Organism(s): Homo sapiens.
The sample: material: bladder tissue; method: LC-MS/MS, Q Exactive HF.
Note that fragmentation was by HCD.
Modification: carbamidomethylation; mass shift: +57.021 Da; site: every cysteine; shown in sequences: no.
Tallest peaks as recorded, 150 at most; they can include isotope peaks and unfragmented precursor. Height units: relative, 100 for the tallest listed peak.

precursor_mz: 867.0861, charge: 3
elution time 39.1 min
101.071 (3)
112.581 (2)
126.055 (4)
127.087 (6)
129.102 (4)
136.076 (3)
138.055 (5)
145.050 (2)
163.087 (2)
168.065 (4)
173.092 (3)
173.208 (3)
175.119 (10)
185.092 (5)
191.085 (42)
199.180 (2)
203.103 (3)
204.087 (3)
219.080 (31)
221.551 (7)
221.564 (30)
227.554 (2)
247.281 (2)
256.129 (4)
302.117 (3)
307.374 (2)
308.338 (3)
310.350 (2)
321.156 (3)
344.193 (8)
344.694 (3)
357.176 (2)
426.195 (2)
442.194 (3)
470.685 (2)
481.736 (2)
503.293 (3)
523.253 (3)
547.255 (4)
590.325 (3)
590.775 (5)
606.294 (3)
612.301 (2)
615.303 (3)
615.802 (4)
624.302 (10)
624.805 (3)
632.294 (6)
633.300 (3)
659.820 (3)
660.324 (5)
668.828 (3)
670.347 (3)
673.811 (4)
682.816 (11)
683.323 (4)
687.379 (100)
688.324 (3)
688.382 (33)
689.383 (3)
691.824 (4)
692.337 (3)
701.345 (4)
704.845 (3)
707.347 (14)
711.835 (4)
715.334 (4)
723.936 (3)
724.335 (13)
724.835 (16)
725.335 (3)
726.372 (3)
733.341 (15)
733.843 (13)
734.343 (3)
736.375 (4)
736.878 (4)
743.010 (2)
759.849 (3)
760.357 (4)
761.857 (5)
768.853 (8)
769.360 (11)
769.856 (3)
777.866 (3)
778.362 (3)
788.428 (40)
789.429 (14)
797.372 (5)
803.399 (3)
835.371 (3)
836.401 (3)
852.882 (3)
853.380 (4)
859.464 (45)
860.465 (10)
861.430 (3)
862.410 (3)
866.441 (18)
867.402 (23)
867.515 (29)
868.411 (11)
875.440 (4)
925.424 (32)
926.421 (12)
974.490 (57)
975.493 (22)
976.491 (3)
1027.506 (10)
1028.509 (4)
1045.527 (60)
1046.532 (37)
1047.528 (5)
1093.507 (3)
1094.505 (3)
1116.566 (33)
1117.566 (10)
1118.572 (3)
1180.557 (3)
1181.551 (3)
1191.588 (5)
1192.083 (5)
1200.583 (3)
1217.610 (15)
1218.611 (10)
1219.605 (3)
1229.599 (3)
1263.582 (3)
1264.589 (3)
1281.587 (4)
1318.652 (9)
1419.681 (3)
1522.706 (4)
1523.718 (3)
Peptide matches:
1. M(+15.99)APGSSHLGAPASTTTAADATPSGSLAR (very strong)
Modified residues: oxidation on M1
Calculated mass: 2598.2344 Da
Matched intensity: 67%
Bond coverage: 15 of 27
Source protein: Coronin-1B (CORO1B, Q9BR76)
Protein's organism: Homo sapiens
Observed mass: 2598.236 Da
Peaks accounted for: 173.092: int(TA), 175.119: y1+, 185.092: int(PS), 191.085: a2+, 203.103: int(TT), 219.080: b2+, 256.129: int(PAS), 344.193: y7++, 344.694: y7++ 13C, 357.176: int(PAST), 503.293: y5+, 547.255: b12++, 590.325: y6+, 590.775: b13++, 632.294: b14-H2O++, 670.347: y7-NH3+, 682.816: b15-H2O++, 683.323: b15-H2O++ 13C, 687.379: y7+, 688.382: y7+ 13C, 689.383: y7+ 13C2, 691.824: b15++, 701.345: y15-H2O++, 733.341: b16-H2O++, 733.843: b16-H2O++ 13C, 734.343: b16-H2O++ 13C2, 768.853: b17-H2O++, 769.360: b17-H2O++ 13C, 769.856: b17-H2O++ 13C2, 777.866: b17++, 778.362: b17++ 13C, 788.428: y8+, 789.429: y8+ 13C, 859.464: y9+, 860.465: y9+ 13C, 925.424: b10+, 926.421: b10+ 13C, 974.490: y10+, 975.493: y10+ 13C, 976.491: y10+ 13C2, 1045.527: y11+, 1046.532: y11+ 13C, 1047.528: y11+ 13C2, 1093.507: b12+, 1094.505: b12+ 13C, 1116.566: y12+, 1117.566: y12+ 13C, 1118.572: y12+ 13C2, 1200.583: y13-NH3+, 1217.610: y13+, 1218.611: y13+ 13C, 1219.605: y13+ 13C2, 1263.582: b14-H2O+, 1264.589: b14-H2O+ 13C, 1281.587: b14+, 1318.652: y14+, 1419.681: b16-CH4SO+